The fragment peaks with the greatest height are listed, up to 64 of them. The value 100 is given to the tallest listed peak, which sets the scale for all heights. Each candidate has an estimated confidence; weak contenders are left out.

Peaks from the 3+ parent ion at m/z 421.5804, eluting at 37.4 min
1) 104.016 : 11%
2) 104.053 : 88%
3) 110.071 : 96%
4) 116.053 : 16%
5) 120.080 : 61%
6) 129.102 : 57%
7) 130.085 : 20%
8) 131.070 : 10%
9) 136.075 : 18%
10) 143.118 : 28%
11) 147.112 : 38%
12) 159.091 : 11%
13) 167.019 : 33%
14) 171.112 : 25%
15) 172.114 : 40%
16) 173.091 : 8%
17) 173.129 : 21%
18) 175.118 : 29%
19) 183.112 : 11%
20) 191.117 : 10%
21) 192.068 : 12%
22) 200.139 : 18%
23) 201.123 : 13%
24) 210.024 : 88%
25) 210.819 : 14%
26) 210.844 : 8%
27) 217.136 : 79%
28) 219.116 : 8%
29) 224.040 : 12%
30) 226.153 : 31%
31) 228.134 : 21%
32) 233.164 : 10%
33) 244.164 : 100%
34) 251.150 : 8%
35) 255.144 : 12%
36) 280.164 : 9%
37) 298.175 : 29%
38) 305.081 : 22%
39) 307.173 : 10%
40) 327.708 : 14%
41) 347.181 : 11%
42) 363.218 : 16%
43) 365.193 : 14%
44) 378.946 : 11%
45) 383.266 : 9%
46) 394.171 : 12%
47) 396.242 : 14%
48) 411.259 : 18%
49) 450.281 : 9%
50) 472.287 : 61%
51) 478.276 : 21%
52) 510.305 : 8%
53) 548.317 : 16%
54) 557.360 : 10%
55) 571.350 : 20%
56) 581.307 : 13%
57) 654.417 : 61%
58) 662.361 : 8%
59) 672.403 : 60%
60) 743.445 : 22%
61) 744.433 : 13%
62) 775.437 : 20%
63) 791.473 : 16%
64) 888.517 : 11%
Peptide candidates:
1. MLNIHPSLLPK | 99%
Mass error: -1.8 ppm; Matched intensity: 44%; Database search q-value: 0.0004
Assigned peaks:
ion	m/z
y_1	147.112
y_2	244.164
y_5	557.360
y_6	654.417
y_6++	327.708
y_7	791.473
y_7++	396.242
y_1-H2O	129.102
y_1-NH3	130.085
y_2-H2O	226.153
a_2	217.136
int PSL-H2O	280.164
int PSL	298.175
int NIH	365.193
int PSLL	411.259
int LNIH	478.276
imm. M	104.053
imm. H	110.071

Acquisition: The digestion used trypsin. These spectra were measured on Q Exactive HF.